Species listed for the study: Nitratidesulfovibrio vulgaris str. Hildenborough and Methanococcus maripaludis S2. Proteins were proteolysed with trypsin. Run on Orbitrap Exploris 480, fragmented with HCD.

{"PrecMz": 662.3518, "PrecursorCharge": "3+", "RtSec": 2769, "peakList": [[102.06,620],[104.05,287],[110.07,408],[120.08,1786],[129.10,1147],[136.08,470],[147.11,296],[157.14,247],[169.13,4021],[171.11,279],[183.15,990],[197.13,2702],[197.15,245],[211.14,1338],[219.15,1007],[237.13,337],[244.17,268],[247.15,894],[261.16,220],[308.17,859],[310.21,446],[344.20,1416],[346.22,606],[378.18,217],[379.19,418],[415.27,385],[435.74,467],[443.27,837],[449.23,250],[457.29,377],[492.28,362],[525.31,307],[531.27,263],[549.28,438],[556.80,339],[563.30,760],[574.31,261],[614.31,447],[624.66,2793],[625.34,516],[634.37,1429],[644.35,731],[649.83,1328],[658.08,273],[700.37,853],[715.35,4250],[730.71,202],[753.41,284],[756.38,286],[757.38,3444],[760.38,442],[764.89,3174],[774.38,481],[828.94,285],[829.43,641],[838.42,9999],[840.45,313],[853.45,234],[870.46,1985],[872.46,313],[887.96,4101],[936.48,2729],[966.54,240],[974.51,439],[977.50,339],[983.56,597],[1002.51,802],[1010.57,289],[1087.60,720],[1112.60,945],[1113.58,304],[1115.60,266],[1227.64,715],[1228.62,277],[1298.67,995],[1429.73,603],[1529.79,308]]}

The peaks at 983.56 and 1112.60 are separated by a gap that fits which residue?
The separation is 129.04, consistent with glutamate (E) at residue mass 129.04.

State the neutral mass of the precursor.
Take the m/z, subtract 1.00728, multiply what remains by 3, and you get 1984.034 Da.

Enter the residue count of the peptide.
Length: 17 residues.

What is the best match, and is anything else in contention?
IPVFVMADEILGHMREK [very strong, 99%]

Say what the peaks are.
[(838.42, "y14^2"), (715.35, "y12^2"), (887.96, "y15^2"), (169.13, "internal PV-CO"), (757.38, "y6"), (764.89, "y13^2"), (624.66, "y16^3"), (936.48, "y16^2"), (197.13, "internal PV"), (870.46, "y7"), (120.08, "F immonium"), (344.20, "internal PVF"), (211.14, "b2"), (649.83, "y11^2"), (129.10, "y1-H2O"), (219.15, "internal VF-CO"), (1298.67, "y11"), (183.15, "a2"), (1112.60, "y9"), (247.15, "internal VF"), (308.17, "internal LGH"), (700.37, "y5"), (443.27, "internal PVFV"), (1002.51, "b9"), (563.30, "y4"), (1227.64, "y10"), (829.43, "y14-H2O^2"), (102.06, "E immonium"), (346.22, "internal VFV"), (1429.73, "y12"), (983.56, "y8"), (435.74, "y7^2"), (614.31, "y10^2"), (310.21, "b3"), (974.51, "a9"), (379.19, "y6^2"), (110.07, "H immonium"), (457.29, "b4"), (492.28, "y8^2"), (556.80, "y9^2"), (147.11, "y1"), (104.05, "M immonium"), (756.38, "y13-NH3^2"), (171.11, "internal LG"), (1115.60, "b10"), (574.31, "internal PVFVM"), (449.23, "internal FVMA"), (966.54, "y8-NH3"), (853.45, "y7-NH3")]